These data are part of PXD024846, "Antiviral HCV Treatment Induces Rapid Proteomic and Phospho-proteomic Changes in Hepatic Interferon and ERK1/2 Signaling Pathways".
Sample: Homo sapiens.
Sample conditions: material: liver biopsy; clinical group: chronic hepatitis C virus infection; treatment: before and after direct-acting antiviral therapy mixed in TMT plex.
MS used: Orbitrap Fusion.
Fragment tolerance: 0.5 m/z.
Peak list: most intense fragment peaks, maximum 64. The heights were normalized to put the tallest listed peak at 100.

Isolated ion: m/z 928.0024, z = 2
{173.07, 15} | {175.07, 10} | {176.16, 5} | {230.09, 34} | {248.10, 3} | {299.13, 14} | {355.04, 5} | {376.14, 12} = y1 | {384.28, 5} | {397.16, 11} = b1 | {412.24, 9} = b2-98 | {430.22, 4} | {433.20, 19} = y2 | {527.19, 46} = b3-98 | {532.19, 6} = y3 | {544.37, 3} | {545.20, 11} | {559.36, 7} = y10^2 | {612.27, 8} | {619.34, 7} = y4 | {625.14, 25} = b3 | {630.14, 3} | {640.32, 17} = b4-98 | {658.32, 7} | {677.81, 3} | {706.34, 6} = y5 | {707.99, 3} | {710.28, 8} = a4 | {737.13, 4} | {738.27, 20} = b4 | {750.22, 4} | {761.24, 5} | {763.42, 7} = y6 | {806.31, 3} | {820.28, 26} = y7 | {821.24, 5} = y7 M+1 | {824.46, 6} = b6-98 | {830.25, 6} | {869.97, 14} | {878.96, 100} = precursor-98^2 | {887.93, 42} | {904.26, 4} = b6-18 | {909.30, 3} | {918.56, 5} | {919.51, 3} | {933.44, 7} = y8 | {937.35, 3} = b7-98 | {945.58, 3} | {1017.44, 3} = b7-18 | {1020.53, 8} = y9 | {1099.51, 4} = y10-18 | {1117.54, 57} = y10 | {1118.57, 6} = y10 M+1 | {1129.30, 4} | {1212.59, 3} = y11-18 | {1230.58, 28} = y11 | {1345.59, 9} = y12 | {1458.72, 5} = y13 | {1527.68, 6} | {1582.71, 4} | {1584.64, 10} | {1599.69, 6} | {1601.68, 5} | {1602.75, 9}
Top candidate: [TMT6plex]-S[Phospho]LDLPSIGGSSVGK[TMT6plex], near certain, 99%
PTMs: a TMT 6/10/11-plex tag on the N-terminus, phosphorylation on S1 and a TMT 6/10/11-plex tag on K14; Elemental formula: C72[13C]8H138N17[15N]2O28P; Share of listed intensity explained: 64%; Source protein: Synergin gamma (SYNRG, Q9UMZ2); Residues: 812-825; Protein's organism: Homo sapiens; Order not fixed by the main ion series: none